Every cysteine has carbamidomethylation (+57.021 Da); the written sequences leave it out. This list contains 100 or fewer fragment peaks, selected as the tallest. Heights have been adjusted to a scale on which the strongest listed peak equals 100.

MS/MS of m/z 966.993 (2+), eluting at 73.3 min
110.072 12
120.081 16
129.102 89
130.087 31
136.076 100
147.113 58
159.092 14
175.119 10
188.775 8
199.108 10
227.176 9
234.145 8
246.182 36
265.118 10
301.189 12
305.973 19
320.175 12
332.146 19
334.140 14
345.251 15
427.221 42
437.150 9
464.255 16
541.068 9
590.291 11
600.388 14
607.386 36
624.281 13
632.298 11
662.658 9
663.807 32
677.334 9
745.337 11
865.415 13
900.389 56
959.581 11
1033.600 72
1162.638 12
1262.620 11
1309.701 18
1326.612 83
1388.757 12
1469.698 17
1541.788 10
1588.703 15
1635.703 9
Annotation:
136.076 imm Y
129.102 y1-H2O+
1326.612 b11+
1033.600 y9+
147.113 y1+
900.389 b7+
427.221 internal PTLD
246.182 y2+
607.386 y5+
663.807 b11++
130.087 y1-NH3+
1309.701 y11+
464.255 b4+
120.081 imm F
345.251 y3+
624.281 b5+
1162.638 y10+
745.337 b12++
199.108 internal PT
265.118 internal TY
437.150 internal CFE
Proposed peptide: KTYACFEPTLDYVVVK (99%)
Modified residues: only the fixed ones
Formula: C90H137N19O26S
Monoisotopic mass: 1931.9703 Da
Intensity explained: 72%
Bond coverage: 9 of 15
Source protein: Carbamoyl phosphate synthase large chain (carB1, Q181J0)
Taxon: Clostridioides difficile
Observed mass: 1931.971 Da

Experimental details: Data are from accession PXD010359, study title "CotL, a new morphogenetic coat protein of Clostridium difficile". Origin (species): Clostridioides difficile 630. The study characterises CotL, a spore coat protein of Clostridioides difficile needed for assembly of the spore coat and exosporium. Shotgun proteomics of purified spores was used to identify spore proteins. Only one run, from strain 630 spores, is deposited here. Sample conditions: strain: 630; material: spores; extract: total spore proteins, urea 8 M. Enzyme: trypsin. For these measurements the instrument was Q Exactive HF and fragmentation was done by HCD.